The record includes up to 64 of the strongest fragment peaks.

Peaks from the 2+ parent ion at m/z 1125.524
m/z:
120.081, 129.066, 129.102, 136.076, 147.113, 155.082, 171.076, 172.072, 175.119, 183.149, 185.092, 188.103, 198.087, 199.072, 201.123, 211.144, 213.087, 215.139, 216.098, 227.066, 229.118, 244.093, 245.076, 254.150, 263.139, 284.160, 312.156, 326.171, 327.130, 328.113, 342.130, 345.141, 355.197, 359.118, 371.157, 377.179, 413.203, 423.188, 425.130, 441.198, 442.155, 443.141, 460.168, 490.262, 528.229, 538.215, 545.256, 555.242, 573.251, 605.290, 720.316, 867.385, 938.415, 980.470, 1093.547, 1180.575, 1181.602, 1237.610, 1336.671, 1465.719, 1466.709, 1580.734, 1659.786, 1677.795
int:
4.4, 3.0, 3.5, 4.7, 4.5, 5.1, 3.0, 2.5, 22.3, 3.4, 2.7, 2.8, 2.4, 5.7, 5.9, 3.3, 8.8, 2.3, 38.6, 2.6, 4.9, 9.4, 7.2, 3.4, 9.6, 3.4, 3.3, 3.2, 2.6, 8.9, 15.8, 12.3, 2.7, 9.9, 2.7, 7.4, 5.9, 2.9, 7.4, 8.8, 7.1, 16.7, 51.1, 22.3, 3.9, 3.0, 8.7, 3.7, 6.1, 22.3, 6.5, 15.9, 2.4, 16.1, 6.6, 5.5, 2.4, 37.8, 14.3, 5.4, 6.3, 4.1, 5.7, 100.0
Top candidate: TNEDIPDEVGSLLFDDISDR
Posterior probability: 99%
Mods: none
Calculated mass: 2249.0336 Da
Intensity explained: 86%
Bond coverage: 17 of 19
Precursor neutral mass: 2249.033 Da
Labelled peaks:
120.08 imm. F
175.12 y1
183.15 IP-CO internal
185.09 PD-CO internal
188.10 a2
198.09 b2-H2O
199.07 b2-NH3
201.12 SL internal
211.14 IP internal
213.09 PD internal
216.10 b2
227.07 ED-H2O internal
229.12 DI internal
244.09 NE internal
245.08 ED internal
326.17 DIP internal
327.13 b3-H2O
328.11 b3-NH3
342.13 PDE internal
345.14 b3
359.12 NED internal
377.18 y3
441.20 DIPD internal
442.16 b4-H2O
443.14 b4-NH3
460.17 b4
490.26 y4
545.26 a5
555.24 b5-H2O
573.25 b5
605.29 y5
720.32 y6
867.39 y7
980.47 y8
1093.55 y9
1180.58 y10
1237.61 y11
1336.67 y12
1465.72 y13
1580.73 y14
1659.79 y15-H2O
1677.80 y15

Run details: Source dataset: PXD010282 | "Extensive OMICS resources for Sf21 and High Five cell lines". Organisms in this study: Spodoptera frugiperda and Trichoplusia ni. The sample: strain: Sf21; material: cells; extract: tryptic peptides, high pH reversed-phase prefractionated; method: MaxQuant Andromeda peak list, HCD FTMS. Peptides were generated by digestion with trypsin. Fragment m/z values are singly charged equivalents where a charge could be assigned, and as recorded otherwise.